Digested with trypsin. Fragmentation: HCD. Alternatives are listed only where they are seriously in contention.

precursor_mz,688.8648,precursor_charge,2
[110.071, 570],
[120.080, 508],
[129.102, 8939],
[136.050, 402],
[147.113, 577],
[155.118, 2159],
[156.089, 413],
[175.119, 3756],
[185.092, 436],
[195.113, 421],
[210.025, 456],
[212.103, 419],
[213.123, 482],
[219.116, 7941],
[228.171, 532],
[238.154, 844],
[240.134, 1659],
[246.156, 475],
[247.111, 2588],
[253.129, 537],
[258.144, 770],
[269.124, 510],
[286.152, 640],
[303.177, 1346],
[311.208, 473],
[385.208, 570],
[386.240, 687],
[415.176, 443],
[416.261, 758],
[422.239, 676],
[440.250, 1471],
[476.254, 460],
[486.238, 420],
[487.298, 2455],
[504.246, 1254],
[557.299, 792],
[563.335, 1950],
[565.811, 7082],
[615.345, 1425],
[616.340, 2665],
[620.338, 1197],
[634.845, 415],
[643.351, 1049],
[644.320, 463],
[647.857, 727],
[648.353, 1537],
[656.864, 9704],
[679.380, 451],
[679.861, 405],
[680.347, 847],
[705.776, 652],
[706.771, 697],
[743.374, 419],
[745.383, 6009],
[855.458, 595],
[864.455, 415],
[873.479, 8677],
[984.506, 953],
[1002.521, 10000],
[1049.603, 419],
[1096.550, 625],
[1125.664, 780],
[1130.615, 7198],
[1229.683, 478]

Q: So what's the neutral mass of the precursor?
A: By the relation M = (m/z − 1.00728) × 2, M is 1375.715 Da.

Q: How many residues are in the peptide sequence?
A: A total of 11 residues.

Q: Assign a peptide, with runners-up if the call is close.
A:
1. M[Oxidation]VKEKEEAIQR - 99%

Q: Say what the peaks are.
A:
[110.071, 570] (none),
[120.080, 508] (none),
[129.102, 8939] (none),
[136.050, 402] (none),
[147.113, 577] (none),
[155.118, 2159] (none),
[156.089, 413] (none),
[175.119, 3756] (y1),
[185.092, 436] (none),
[195.113, 421] (none),
[210.025, 456] (none),
[212.103, 419] (none),
[213.123, 482] (none),
[219.116, 7941] (a2),
[228.171, 532] (int VK),
[238.154, 844] (none),
[240.134, 1659] (int KE-H2O),
[246.156, 475] (none),
[247.111, 2588] (b2),
[253.129, 537] (none),
[258.144, 770] (int KE),
[269.124, 510] (none),
[286.152, 640] (y2-NH3),
[303.177, 1346] (y2),
[311.208, 473] (b3-CH4SO),
[385.208, 570] (none),
[386.240, 687] (int KEK),
[415.176, 443] (none),
[416.261, 758] (y3),
[422.239, 676] (none),
[440.250, 1471] (b4-CH4SO),
[476.254, 460] (a4),
[486.238, 420] (b4-H2O),
[487.298, 2455] (y4),
[504.246, 1254] (b4),
[557.299, 792] (y9-NH3++),
[563.335, 1950] (none),
[565.811, 7082] (y9++),
[615.345, 1425] (y10++),
[616.340, 2665] (y5),
[620.338, 1197] (none),
[634.845, 415] (none),
[643.351, 1049] (none),
[644.320, 463] (none),
[647.857, 727] (none),
[648.353, 1537] (none),
[656.864, 9704] (p-CH4SO++),
[679.380, 451] (none),
[679.861, 405] (p-H2O++),
[680.347, 847] (p-NH3++),
[705.776, 652] (none),
[706.771, 697] (none),
[743.374, 419] (b6-H2O),
[745.383, 6009] (y6),
[855.458, 595] (none),
[864.455, 415] (none),
[873.479, 8677] (y7),
[984.506, 953] (y8-H2O),
[1002.521, 10000] (y8),
[1049.603, 419] (none),
[1096.550, 625] (none),
[1125.664, 780] (none),
[1130.615, 7198] (y9),
[1229.683, 478] (y10)

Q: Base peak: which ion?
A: m/z 1002.521 represents y8, namely the last 8 residues (EKEEAIQR), charge 1+.